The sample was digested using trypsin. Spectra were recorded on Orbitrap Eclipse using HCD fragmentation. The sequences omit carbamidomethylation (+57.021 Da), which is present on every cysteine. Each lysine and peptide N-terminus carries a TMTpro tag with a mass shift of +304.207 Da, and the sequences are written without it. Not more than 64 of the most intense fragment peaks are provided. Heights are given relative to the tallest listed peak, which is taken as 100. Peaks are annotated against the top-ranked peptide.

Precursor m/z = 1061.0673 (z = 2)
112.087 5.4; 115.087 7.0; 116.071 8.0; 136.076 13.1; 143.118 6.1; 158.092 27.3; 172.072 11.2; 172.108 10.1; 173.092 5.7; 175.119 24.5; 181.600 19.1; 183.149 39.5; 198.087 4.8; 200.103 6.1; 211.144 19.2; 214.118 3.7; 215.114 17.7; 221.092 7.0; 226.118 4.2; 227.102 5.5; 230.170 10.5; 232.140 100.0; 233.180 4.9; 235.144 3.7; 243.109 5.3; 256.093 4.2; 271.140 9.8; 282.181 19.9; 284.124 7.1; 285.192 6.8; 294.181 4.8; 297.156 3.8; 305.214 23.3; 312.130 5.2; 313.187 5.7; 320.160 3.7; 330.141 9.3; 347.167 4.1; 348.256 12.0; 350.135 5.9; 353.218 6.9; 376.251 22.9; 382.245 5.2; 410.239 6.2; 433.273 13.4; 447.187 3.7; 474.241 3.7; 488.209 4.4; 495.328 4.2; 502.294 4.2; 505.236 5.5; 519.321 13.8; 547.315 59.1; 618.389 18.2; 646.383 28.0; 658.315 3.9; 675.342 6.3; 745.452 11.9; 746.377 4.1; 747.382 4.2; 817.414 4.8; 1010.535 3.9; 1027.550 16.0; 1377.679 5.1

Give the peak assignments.
112.087 Imm-R-NH3; 136.076 Imm-Y; 158.092 y1-NH3; 172.072 int. GN; 175.119 y1; 183.149 int. PI-CO; 200.103 int. AAG; 211.144 int. PI; 214.118 int. NV; 215.114 y2-NH3; 221.092 int. YG; 227.102 int. EP; 232.140 y2; 271.140 int. GNV; 282.181 int. PIA; 284.124 int. GEP; 305.214 tag ion; 313.187 int. NVV; 320.160 int. VYG; 330.141 y3-NH3; 347.167 y3; 348.256 a1; 350.135 int. YGE; 353.218 int. PIAA; 376.251 b1; 410.239 int. PIAAG; 433.273 b2; 447.187 int. YGEP; 488.209 y5-NH3; 505.236 y5; 519.321 a3; 547.315 b3; 618.389 a4; 646.383 b4; 658.315 y7-NH3; 675.342 y7; 745.452 b5; 746.377 y8; 817.414 y9; 1027.550 y11

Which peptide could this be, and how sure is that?
AGNVVYGEPIAAGLGTDGR
Assignment confidence: high, 99%

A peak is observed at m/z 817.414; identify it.
What appears at m/z 817.414 is y9, namely the last 9 residues (AAGLGTDGR), charge 1+.

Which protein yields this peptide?
Dihydropyrimidinase (Dpys, Q9EQF5), residues 264 to 282.

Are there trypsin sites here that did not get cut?
There are none.